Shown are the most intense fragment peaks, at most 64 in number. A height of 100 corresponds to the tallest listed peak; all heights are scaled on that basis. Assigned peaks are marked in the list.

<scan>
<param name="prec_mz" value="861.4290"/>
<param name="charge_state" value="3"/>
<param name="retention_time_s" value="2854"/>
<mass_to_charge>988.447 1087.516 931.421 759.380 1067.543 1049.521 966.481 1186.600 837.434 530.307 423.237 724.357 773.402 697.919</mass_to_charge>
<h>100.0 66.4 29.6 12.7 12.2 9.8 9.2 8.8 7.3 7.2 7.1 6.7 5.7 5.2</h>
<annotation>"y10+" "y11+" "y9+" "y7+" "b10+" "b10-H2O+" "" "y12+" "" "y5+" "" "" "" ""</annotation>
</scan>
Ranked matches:
- EITPDPLTEALESVVGGDNDQLGGR	highly likely
Matched intensity: 86%
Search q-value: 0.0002

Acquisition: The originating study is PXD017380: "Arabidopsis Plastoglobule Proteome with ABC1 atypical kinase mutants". Material from Arabidopsis thaliana was analysed. Recorded for this sample: strain: Col-0; time: 2.5 weeks growth; medium: soil, 16 hour photoperiod. Peptides were generated by digestion with trypsin. Spectra were acquired on Q Exactive.